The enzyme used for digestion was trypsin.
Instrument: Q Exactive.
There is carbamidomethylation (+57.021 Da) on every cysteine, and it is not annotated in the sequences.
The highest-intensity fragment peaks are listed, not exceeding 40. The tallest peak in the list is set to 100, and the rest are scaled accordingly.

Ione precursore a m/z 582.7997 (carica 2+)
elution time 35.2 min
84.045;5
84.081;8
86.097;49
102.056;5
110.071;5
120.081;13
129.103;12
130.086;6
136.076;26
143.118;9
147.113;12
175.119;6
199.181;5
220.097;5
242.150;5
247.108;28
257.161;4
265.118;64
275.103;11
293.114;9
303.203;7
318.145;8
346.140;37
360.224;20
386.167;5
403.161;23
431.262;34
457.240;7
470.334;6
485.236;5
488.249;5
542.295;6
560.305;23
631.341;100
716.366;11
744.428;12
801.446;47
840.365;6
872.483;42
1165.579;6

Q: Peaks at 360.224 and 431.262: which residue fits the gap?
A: The peaks are 71.038 apart, matching alanine (A) with residue mass 71.037.

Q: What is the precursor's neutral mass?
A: It is 1163.585 Da, since (m/z − 1.00728) × 2 gives that value.

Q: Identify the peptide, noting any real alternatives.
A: EYAGIAEAGGVK
Confidence: 99%
Close rivals: none close

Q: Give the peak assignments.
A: 147.11 is y1 | 303.20 is y3 | 360.22 is y4 | 431.26 is y5 | 560.31 is y6 | 631.34 is y7 | 744.43 is y8 | 801.45 is y9 | 872.48 is y10 | 293.11 is b2 | 129.10 is y1-H2O | 130.09 is y1-NH3 | 542.30 is y6-H2O | 275.10 is b2-H2O | 346.14 is b3-H2O | 403.16 is b4-H2O | 102.06 is a1 | 265.12 is a2 | 242.15 is int AGI | 84.05 is imm. E-H2O | 84.08 is imm. K-NH3 | 86.10 is imm. L/I | 136.08 is imm. Y

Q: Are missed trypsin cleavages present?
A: It has none.

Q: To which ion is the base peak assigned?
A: m/z 631.341 is due to y7, that is, the last 7 residues (AEAGGVK), charge 1+.